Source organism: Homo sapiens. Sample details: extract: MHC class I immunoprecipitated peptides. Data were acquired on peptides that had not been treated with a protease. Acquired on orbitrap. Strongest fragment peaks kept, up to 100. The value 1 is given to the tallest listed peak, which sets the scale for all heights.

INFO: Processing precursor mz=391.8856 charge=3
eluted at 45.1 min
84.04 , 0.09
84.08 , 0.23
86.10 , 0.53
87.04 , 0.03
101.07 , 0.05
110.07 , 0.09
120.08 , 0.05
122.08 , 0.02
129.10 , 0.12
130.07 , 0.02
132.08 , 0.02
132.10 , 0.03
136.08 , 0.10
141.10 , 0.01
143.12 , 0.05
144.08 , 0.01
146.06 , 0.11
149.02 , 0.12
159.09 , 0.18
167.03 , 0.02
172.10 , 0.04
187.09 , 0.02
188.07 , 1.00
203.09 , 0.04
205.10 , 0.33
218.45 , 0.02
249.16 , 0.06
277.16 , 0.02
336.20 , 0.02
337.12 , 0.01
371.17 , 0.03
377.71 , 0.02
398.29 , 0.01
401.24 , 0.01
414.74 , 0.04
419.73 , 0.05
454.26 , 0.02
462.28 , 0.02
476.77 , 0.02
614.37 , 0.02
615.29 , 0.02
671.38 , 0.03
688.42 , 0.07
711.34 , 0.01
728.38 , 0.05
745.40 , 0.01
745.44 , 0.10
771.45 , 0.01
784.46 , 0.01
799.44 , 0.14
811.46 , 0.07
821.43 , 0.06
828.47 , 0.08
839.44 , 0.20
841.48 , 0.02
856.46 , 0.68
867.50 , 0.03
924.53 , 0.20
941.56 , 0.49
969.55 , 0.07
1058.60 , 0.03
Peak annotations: 856.46: b8, 86.10: immonium L/I, 941.56: a9, 205.10: y1, 84.08: immonium K-NH3, 839.44: b8-NH3, 159.09: immonium W, 799.44: b7, 84.04: immonium E-H2O, 828.47: a8, 969.55: b9, 419.73: b8-H2O++, 101.07: immonium Q, 671.38: b6, 476.77: b9-NH3++, 187.09: y1-H2O, 336.20: b6++, 614.37: b5, 771.45: a7, 398.29: b3
Likeliest peptide: KLRSEGQGIW
Confidence: near certain, 99%
Mods: none
Monoisotopic mass: 1172.6302 Da
Precursor mass error: +4.1 ppm
Matched intensity: 54%
Taxon: Homo sapiens
Observed mass: 1172.635 Da